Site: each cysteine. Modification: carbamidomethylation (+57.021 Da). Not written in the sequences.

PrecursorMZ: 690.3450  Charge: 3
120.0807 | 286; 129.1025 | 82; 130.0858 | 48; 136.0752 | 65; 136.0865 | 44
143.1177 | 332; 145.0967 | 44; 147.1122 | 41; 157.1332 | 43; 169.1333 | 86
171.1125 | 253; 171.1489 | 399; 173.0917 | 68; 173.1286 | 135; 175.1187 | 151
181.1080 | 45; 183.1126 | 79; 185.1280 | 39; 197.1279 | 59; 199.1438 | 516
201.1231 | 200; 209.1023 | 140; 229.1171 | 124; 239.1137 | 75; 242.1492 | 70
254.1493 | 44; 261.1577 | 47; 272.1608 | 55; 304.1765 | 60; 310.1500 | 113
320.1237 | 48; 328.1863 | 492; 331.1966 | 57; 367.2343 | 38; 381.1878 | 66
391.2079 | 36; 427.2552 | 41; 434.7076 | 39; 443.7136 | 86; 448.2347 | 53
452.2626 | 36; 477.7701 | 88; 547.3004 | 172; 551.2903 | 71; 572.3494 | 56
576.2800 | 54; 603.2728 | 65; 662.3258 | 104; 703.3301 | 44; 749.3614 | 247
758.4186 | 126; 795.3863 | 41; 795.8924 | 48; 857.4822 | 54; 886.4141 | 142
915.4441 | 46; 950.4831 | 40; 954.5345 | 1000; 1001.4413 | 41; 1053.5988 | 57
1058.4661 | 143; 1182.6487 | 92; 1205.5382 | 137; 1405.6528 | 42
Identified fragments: 175.1187 [y1], 448.2347 [y4], 547.3004 [y5], 662.3258 [y6], 749.3614 [y7], 886.4141 [y8], 443.7136 [y8++], 1001.4413 [y9], 1058.4661 [y10], 1205.5382 [y11], 603.2728 [y11++], 1405.6528 [y13], 703.3301 [y13++], 795.3863 [y15++], 171.1125 [b2], 242.1492 [b3], 551.2903 [b6], 434.7076 [y8-H2O++], 143.1177 [a2], 254.1493 [int. VAT-H2O], 272.1608 [int. VAT], 310.1500 [int. ATH], 320.1237 [int. FGD], 381.1878 [int. ATHA], 120.0807 [imm F], 795.8924 [y15++ isotope]
Sequences that fit:
1) AVATHALSIFGDHSDVMAAR 99%
Molecular formula: C89H141N27O28S
Monoisotopic mass: 2068.0160 Da
Mass error: -1.4 ppm
Cleavages seen: 14 of 19
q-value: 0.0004
Order not fixed by the main ion series: A1-V2, T4-H5, S8-I9, M17-A19

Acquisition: Proteolysis was carried out with trypsin. Measured on Q Exactive (HCD).